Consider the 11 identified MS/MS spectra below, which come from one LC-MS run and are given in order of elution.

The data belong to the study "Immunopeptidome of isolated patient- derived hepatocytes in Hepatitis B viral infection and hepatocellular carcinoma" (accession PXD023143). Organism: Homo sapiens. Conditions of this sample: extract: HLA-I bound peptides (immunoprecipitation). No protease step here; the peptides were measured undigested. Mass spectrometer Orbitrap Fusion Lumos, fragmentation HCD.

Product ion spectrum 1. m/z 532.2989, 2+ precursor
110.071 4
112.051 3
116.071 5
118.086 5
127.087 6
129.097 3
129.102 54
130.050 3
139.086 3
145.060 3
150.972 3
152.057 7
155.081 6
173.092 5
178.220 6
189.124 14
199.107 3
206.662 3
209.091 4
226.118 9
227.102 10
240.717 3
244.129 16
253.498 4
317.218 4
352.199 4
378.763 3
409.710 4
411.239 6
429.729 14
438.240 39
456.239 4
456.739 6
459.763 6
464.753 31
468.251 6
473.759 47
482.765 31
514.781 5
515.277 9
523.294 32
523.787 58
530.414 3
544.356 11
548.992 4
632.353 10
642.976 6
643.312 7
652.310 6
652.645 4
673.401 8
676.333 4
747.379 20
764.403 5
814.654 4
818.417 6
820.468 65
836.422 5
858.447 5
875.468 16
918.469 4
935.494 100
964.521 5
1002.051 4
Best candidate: KDFERAKAV
Confidence: 0.99
Assignments:
118.086 → y1
189.124 → y2
317.218 → y3
544.356 → y5
673.401 → y6
820.468 → y7
935.494 → y8
468.251 → y8^2
244.129 → b2
747.379 → b6
875.468 → b7
438.240 → b7^2
473.759 → b8^2
918.469 → y8-17
226.118 → b2-18
227.102 → b2-17
858.447 → b7-17
429.729 → b7-17^2
464.753 → b8-18^2
523.294 → p-18^2
523.787 → p-17^2

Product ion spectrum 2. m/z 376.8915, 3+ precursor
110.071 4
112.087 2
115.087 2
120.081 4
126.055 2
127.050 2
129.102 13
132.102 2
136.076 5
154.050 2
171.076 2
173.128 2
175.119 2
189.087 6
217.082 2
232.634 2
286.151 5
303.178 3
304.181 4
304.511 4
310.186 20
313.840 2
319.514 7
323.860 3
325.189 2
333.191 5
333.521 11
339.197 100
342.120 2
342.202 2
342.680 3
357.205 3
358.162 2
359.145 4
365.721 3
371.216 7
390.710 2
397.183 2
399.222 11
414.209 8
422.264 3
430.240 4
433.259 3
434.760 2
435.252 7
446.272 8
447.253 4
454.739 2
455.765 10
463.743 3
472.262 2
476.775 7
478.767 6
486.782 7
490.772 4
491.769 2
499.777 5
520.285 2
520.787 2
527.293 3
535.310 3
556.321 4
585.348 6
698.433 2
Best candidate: REQLRARSL
Confidence: 0.99
Assignments:
132.102 → y1
446.272 → y4
422.264 → y7^2
486.782 → y8^2
286.151 → b2
414.209 → b3
527.293 → b4
342.202 → b5^2
455.765 → b7^2
585.348 → y5-17
698.433 → y6-17
397.183 → b3-17
447.253 → b7-17^2
490.772 → b8-17^2
371.216 → p-17^3
112.087 → immonium R-17

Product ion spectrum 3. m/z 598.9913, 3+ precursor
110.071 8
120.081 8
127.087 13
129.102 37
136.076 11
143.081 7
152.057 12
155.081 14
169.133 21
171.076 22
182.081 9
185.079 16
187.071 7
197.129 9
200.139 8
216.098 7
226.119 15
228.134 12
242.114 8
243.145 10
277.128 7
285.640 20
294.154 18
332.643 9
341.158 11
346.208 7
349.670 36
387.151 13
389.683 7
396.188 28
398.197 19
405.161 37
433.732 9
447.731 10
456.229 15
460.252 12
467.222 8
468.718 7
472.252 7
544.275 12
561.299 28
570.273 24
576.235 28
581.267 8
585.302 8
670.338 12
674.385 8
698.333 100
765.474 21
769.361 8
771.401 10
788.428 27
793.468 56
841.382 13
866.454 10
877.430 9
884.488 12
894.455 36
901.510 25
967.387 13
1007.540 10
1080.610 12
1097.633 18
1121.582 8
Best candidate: NRGQNQPVLNITNKQA
Confidence: 0.99
Assignments:
346.208 → y3
460.252 → y4
561.299 → y5
674.385 → y6
788.428 → y7
901.510 → y8
1097.633 → y10
456.229 → b4
570.273 → b5
285.640 → b5^2
698.333 → b6
349.670 → b6^2
398.197 → b7^2
894.455 → b8
447.731 → b8^2
1007.540 → b9
1121.582 → b10
544.275 → y5-17
771.401 → y7-17
884.488 → y8-17
1080.610 → y10-17
277.128 → b5-17^2
341.158 → b6-17^2
389.683 → b7-17^2
877.430 → b8-17
670.338 → a6
866.454 → a8
169.133 → internal-PV-28
197.129 → internal-PV
200.139 → internal-LN-28
216.098 → internal-TN
226.119 → internal-QP
228.134 → internal-LN
243.145 → internal-NK
472.252 → internal-TNKQ

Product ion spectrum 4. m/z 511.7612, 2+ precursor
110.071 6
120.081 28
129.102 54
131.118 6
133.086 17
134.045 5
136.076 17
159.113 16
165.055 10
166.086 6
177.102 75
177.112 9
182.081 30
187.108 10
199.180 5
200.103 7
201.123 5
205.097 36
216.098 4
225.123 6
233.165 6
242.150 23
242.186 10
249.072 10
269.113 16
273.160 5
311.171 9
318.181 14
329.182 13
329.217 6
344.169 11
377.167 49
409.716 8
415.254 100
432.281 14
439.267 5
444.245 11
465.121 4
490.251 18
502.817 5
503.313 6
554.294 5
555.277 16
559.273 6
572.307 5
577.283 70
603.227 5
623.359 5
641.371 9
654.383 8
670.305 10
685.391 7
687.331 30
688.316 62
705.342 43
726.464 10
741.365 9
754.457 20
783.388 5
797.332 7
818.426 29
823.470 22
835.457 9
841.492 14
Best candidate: GFIQSLKDD
Confidence: 0.99
Assignments:
134.045 → y1
249.072 → y2
377.167 → y3
490.251 → y4
577.283 → y5
705.342 → y6
818.426 → y7
409.716 → y7^2
205.097 → b2
318.181 → b3
559.273 → y5-18
687.331 → y6-18
688.316 → y6-17
344.169 → y6-18^2
177.102 → a2
201.123 → internal-SL
216.098 → internal-QS
242.150 → internal-IQ
242.186 → internal-LK
311.171 → internal-IQS-18
329.182 → internal-IQS
329.217 → internal-SLK
444.245 → internal-SLKD
120.081 → immonium F

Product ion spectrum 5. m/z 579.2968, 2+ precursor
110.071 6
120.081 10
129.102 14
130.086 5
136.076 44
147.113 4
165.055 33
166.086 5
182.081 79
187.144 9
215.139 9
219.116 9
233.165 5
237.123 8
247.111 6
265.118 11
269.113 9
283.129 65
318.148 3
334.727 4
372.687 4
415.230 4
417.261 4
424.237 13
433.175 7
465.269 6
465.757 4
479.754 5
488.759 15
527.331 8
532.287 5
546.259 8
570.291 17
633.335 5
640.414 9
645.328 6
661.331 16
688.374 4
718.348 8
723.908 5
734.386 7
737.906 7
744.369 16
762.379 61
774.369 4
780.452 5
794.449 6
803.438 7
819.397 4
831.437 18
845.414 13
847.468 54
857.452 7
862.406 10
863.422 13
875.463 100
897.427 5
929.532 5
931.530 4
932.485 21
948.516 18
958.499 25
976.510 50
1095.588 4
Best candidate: LFRDETLTY
Confidence: 0.99
Assignments:
182.081 → y1
283.129 → y2
897.427 → y7
417.261 → b3
532.287 → b4
661.331 → b5
762.379 → b6
875.463 → b7
976.510 → b8
488.759 → b8^2
265.118 → y2-18
744.369 → b6-18
372.687 → b6-18^2
857.452 → b7-18
958.499 → b8-18
479.754 → b8-18^2
233.165 → a2
633.335 → a5
734.386 → a6
847.468 → a7
948.516 → a8
570.291 → p-18^2
187.144 → internal-TL-28
215.139 → internal-TL
120.081 → immonium F
136.076 → immonium Y

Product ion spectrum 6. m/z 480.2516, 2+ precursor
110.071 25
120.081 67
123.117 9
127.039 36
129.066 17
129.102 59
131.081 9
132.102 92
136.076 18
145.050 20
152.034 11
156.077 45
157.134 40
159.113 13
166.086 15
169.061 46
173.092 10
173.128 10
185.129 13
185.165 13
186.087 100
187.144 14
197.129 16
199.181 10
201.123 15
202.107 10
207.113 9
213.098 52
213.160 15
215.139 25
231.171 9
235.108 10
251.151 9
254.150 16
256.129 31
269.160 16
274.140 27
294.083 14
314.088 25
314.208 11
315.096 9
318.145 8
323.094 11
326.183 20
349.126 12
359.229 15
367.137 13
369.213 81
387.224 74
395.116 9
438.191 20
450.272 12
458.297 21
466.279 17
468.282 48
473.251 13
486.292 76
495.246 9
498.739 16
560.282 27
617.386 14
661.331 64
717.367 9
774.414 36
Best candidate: GQITSFLGH
Confidence: 0.99
Assignments:
156.077 → y1
213.098 → y2
326.183 → y3
473.251 → y4
560.282 → y5
661.331 → y6
774.414 → y7
186.087 → b2
169.061 → b2-17
110.071 → immonium H
120.081 → immonium F

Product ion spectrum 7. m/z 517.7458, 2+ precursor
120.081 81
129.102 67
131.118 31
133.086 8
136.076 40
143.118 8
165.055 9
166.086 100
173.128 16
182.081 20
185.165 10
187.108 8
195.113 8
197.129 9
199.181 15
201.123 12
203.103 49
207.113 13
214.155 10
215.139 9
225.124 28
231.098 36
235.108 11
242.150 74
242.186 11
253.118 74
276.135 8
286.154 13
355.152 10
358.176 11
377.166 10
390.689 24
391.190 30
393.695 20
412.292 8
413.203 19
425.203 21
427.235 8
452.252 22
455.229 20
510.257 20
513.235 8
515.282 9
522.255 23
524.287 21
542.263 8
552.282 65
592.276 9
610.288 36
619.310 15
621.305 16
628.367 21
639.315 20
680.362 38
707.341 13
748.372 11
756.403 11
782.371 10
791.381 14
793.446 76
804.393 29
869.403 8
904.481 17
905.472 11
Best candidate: TEPPPPYSF
Confidence: 0.99
Assignments:
166.086 → y1
253.118 → y2
513.235 → y4
610.288 → y5
707.341 → y6
804.393 → y7
231.098 → b2
425.203 → b4
522.255 → b5
619.310 → b6
782.371 → b7
869.403 → b8
235.108 → y2-18
592.276 → y5-18
203.103 → a2
358.176 → internal-PPY
455.229 → internal-PPPY
542.263 → internal-PPPYS
552.282 → internal-PPPPY
639.315 → internal-PPPPYS
120.081 → immonium F
136.076 → immonium Y

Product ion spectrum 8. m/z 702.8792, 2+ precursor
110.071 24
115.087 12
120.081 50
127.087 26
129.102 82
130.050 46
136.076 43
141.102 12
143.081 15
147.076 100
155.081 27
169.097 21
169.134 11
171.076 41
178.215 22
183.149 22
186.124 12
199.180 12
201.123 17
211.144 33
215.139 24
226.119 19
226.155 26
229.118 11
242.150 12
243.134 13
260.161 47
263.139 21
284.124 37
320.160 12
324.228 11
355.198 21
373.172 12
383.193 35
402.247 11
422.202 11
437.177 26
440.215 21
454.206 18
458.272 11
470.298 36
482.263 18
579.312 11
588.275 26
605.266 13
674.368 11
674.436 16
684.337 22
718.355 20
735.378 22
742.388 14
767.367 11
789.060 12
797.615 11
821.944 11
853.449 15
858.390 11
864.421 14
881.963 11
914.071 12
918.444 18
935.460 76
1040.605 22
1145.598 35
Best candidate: AGGPGNPALAEPLIQ
Confidence: 0.90
Assignments:
147.076 → y1
260.161 → y2
470.298 → y4
454.206 → b6
735.378 → b9
935.460 → b11
1145.598 → b13
130.050 → y1-17
242.150 → y2-18
243.134 → y2-17
437.177 → b6-17
605.266 → b8-17
718.355 → b9-17
324.228 → internal-PLI
482.263 → internal-PALAE
579.312 → internal-PALAEP

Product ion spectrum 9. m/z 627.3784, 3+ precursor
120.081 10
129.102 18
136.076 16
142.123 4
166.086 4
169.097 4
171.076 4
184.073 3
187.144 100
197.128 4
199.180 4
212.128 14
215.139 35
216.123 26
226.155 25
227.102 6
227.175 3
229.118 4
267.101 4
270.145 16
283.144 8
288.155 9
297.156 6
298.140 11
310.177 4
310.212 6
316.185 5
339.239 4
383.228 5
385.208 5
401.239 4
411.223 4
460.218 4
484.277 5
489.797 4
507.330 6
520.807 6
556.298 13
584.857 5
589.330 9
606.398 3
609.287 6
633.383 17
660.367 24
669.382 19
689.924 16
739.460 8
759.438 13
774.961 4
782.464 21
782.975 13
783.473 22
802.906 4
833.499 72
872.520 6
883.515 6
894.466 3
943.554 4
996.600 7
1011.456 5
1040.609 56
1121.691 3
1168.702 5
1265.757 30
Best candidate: TITSVLPKPALVASRVEV
Confidence: 0.99
Assignments:
589.330 → y5
660.367 → y6
759.438 → y7
872.520 → y8
943.554 → y9
1040.609 → y10
520.807 → y10^2
1168.702 → y11
584.857 → y11^2
1265.757 → y12
633.383 → y12^2
739.460 → y14^2
782.975 → y15^2
833.499 → y16^2
215.139 → b2
316.185 → b3
1121.691 → b11
689.924 → b14^2
229.118 → y2-18
197.128 → b2-18
385.208 → b4-18
484.277 → b5-18
187.144 → a2
169.097 → internal-PA
226.155 → internal-PK
270.145 → internal-TSV-18
288.155 → internal-TSV
310.212 → internal-VLP
339.239 → internal-LPK
401.239 → internal-ITSV
507.330 → internal-PKPAL
606.398 → internal-PKPALV
783.473 → y15^2+i

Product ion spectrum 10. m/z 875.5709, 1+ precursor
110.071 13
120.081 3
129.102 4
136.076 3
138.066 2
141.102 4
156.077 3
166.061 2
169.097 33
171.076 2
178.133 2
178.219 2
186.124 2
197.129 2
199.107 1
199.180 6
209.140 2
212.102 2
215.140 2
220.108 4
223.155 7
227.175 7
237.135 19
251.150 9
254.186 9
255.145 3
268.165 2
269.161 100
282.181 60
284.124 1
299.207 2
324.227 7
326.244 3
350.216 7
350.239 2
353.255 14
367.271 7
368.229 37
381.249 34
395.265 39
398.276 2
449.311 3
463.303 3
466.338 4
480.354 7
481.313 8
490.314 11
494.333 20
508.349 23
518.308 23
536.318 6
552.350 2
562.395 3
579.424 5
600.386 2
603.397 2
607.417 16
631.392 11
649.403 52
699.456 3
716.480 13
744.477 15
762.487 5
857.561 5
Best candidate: LLPAIVHI
Confidence: 0.99
Assignments:
269.161 → y2
368.229 → y3
481.313 → y4
552.350 → y5
649.403 → y6
762.487 → y7
227.175 → b2
324.227 → b3
395.265 → b4
508.349 → b5
607.417 → b6
744.477 → b7
251.150 → y2-18
350.216 → y3-18
463.303 → y4-18
199.180 → a2
367.271 → a4
480.354 → a5
579.424 → a6
716.480 → a7
857.561 → p-18
141.102 → internal-PA-28
169.097 → internal-PA
209.140 → internal-VH-28
237.135 → internal-VH
282.181 → internal-LPA
381.249 → internal-PAIV
518.308 → internal-PAIVH
110.071 → immonium H

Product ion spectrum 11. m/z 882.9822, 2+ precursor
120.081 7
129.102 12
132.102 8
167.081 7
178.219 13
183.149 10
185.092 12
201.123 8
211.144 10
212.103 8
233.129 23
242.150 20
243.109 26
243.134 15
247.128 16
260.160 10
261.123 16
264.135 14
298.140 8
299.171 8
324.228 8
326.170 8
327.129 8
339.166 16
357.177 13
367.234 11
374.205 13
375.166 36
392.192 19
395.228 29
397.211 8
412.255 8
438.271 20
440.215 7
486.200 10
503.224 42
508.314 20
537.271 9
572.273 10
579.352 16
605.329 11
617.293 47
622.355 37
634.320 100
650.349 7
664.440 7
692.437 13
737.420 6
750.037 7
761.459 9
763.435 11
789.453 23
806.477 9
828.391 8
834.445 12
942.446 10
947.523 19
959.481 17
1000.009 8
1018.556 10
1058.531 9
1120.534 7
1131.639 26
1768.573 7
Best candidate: ALPSPILNPDIPYNQL
Confidence: 0.99
Assignments:
132.102 → y1
260.160 → y2
374.205 → y3
537.271 → y4
634.320 → y5
959.481 → y8
579.352 → b6
692.437 → b7
806.477 → b8
1018.556 → b10
1131.639 → b11
242.150 → y2-18
243.134 → y2-17
357.177 → y3-17
617.293 → y5-17
942.446 → y8-17
789.453 → b8-17
664.440 → a7
324.228 → internal-PIL
326.170 → internal-PDI
327.129 → internal-NPD
375.166 → internal-PYN
395.228 → internal-LPSP
438.271 → internal-PILN
440.215 → internal-LNPD
503.224 → internal-PYNQ
508.314 → internal-PSPIL
622.355 → internal-PSPILN
650.349 → internal-PILNPD